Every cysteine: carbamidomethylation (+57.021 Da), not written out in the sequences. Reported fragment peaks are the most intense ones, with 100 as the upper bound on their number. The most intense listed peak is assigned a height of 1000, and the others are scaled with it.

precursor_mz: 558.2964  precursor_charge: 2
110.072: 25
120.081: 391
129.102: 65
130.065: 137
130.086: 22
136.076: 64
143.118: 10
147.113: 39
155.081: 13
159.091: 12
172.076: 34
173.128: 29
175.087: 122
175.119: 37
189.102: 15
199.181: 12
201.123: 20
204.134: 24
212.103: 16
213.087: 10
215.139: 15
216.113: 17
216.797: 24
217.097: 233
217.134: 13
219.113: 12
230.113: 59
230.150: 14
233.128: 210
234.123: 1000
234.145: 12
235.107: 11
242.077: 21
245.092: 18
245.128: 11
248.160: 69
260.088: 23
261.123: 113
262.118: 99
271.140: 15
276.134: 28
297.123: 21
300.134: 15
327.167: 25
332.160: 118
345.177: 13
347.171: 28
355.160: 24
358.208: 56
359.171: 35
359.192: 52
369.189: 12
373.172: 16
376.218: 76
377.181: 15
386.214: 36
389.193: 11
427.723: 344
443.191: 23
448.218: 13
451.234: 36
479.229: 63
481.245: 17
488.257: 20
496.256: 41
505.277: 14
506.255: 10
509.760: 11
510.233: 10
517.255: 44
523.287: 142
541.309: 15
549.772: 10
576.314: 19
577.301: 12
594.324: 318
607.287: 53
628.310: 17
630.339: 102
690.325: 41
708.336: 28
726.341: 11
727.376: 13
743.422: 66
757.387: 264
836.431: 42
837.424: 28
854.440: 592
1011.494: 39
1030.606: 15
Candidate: GDSLILMPNR (90%)
Modified residues: none
Chemical formula: C47H82N14O15S
Bond coverage: 6 of 9
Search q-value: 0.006
Species: Phaffia rhodozyma
Neutral mass: 1114.578 Da
Residues the ladder does not order: G1-S3, P8-N9
Peak labels: 175.119 y1 | 242.077 b3-H2O | 260.088 b3 | 345.177 a4 | 355.160 b4-H2O | 369.189 y3-NH3 | 373.172 b4 | 386.214 y3 | 517.255 y4 | 630.339 y5 | 743.422 y6
Further peaks fit a co-eluting peptide: NFPYAFQTK, charge 2, m/z 558.28; its peaks: 147.113 y1 | 248.160 y2 | 262.118 b2 | 359.171 b3 | 376.218 y3 | 523.287 y4 | 594.324 y5 | 757.387 y6 | 854.440 y7

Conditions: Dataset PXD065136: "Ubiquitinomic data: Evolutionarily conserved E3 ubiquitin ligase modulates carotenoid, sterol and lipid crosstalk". Source organism: Phaffia rhodozyma. Sample details: strain: CBS 6938; genotype: wild type; material: cells; time: 12 h culture; extract: K-ε-GG ubiquitin remnant peptide enrichment. Proteolysis: trypsin. Mass spectrometer Q Exactive HF-X, fragmentation HCD.